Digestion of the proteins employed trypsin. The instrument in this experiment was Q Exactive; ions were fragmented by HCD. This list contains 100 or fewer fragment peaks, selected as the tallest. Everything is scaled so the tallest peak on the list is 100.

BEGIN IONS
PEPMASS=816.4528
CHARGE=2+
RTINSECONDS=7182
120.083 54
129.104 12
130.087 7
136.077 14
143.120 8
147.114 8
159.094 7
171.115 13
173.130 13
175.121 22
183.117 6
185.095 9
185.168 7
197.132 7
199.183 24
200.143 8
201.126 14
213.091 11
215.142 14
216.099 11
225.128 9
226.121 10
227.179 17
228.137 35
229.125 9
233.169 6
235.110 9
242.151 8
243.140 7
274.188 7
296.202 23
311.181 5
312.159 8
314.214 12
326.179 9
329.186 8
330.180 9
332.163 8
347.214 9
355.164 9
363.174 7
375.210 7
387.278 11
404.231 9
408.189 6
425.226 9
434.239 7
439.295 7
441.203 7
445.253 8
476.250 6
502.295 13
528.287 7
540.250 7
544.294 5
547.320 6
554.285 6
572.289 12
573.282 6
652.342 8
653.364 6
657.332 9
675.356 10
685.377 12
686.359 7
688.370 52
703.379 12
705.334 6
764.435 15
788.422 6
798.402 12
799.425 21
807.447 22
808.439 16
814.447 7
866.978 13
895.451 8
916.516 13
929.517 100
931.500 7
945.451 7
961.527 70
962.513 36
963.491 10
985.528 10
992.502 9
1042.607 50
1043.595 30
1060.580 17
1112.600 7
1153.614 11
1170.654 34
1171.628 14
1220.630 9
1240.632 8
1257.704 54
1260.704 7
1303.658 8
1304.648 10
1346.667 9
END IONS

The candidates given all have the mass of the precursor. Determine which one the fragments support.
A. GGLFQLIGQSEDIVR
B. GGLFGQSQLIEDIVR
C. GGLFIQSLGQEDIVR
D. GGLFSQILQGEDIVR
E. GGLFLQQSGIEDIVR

D, sequence GGLFSQILQGEDIVR.

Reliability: almost certain, 99%
Ion assignments: 120.083 F immonium, 143.120 GL-CO internal, 171.115 GL internal, 175.121 y1, 199.183 IL-CO internal, 200.143 a3, 216.099 SQ internal, 227.179 IL internal, 228.137 b3, 235.110 FS internal, 242.151 QI internal, 274.188 y2, 329.186 SQI internal, 347.214 a4, 375.210 b4, 387.278 y3, 502.295 y4, 572.289 b6-H2O, 573.282 b6-NH3, 685.377 b7-H2O, 686.359 b7-NH3, 688.370 y6, 703.379 b7, 798.402 y7-H2O, 799.425 b8-NH3, 807.447 precursor-H2O++, 929.517 y8, 1042.607 y9, 1112.600 b11-H2O, 1153.614 y10-NH3, 1170.654 y10, 1240.632 y11-NH3, 1257.704 y11